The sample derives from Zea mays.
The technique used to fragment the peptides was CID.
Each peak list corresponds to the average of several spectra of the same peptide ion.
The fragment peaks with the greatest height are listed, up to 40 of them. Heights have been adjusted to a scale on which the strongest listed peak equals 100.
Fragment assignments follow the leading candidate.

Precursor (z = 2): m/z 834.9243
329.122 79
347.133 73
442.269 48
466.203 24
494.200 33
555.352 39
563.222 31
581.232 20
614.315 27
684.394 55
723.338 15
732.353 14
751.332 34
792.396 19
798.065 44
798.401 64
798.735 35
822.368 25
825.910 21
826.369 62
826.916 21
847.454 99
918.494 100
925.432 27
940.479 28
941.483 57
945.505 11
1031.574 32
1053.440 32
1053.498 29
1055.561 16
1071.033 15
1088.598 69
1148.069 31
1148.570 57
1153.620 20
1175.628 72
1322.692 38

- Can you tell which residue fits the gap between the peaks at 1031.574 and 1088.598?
  The spacing comes out at 57.024. That corresponds to glycine (G), residue mass 57.021.

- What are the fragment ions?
  918.494 = y8, 847.454 = y7, 329.122 = b3-H2O, 347.133 = b3, 1175.628 = y11, 1088.598 = y10, 684.394 = y6, 442.269 = y4, 555.352 = y5, 1322.692 = y12, 751.332 = b7, 494.200 = b4, 1031.574 = y9, 563.222 = b5-H2O, 822.368 = b8, 466.203 = a4, 825.910 = prec-H2O^2+, 581.232 = b5, 723.338 = a7

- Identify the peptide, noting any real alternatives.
  C(+57.02)SVFSGLAYEIGPIR
Reliability: 0.99
Lower-ranked matches: none

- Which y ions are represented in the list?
  y4, y5, y6, y7, y8, y9, y10, y11 and y12.

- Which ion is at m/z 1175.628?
  Peak m/z 1175.628 -> y11: the last 11 residues (SGLAYEIGPIR), charge 1+.